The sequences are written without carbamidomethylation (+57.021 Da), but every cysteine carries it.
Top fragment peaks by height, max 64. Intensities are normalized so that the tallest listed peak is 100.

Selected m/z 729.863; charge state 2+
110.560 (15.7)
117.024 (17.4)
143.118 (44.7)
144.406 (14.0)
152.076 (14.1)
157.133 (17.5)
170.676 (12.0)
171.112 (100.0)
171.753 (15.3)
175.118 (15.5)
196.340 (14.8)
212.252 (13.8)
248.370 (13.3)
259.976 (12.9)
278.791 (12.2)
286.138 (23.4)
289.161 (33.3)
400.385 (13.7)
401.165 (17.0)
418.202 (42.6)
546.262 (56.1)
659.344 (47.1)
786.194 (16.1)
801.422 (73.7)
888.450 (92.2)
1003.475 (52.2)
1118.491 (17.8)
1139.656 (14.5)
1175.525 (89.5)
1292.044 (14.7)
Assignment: VALGDDSAAIQENR [99%]
PTMs: none
Molecular formula: C59H99N19O24
Intensity explained: 73%
Bonds covered: 10 of 13
Source protein: Aspartate aminotransferase (GOT1, A0A671WT87)
Species: Sparus aurata
Precursor neutral mass: 1457.711 Da
Residues the ladder does not order: V1-A2, G4-D5
Explained peaks:
- y1, 175.118
- y2, 289.161
- y3, 418.202
- y4, 546.262
- y5, 659.344
- y7, 801.422
- y8, 888.450
- y9, 1003.475
- y11, 1175.525
- b2, 171.112
- a2, 143.118
- LGD internal, 286.138
- LGDD internal, 401.165

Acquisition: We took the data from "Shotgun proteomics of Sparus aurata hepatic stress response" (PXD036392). Sample: Sparus aurata. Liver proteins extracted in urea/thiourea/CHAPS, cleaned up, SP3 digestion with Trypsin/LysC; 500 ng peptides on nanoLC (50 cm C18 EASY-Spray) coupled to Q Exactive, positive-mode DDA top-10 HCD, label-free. Sample conditions: material: liver; trial: net handling; time: 45 days. The proteins underwent trypsin digestion. Instrument for these spectra: Q Exactive.